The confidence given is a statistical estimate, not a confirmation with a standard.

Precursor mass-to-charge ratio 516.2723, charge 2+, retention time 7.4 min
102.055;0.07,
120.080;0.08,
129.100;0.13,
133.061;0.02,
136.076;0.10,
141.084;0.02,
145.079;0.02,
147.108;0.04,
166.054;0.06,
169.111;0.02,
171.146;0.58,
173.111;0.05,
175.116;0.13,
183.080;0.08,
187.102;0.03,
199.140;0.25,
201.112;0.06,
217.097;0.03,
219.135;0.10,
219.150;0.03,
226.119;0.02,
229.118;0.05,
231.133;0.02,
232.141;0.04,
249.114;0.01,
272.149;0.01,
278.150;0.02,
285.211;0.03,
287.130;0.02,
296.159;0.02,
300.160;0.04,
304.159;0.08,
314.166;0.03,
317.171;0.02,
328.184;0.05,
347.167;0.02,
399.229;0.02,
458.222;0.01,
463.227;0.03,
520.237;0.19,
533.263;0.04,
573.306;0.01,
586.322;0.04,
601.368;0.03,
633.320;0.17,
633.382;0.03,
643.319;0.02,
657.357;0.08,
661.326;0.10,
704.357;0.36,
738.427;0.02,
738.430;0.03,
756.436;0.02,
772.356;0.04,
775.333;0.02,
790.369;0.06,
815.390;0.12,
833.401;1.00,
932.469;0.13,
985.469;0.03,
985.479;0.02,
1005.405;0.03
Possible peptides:
1) VVEALSEER, confident
Modifications: none | Explained intensity: 65% | Cleavages seen: 7 of 8 | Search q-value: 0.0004 | Precursor neutral mass: 1030.530 Da | Stretches of unproven order: S6-E7
Ions assigned:
102.06: E immonium
171.15: a2
175.12: y1
199.14: b2
229.12: internal VE
287.13: y2-NH3
304.16: y2
328.18: b3
399.23: b4
458.22: y8-NH3^2
520.24: y4
633.32: y5
704.36: y6
815.39: y7-H2O
833.40: y7
932.47: y8

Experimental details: Digestion: trypsin.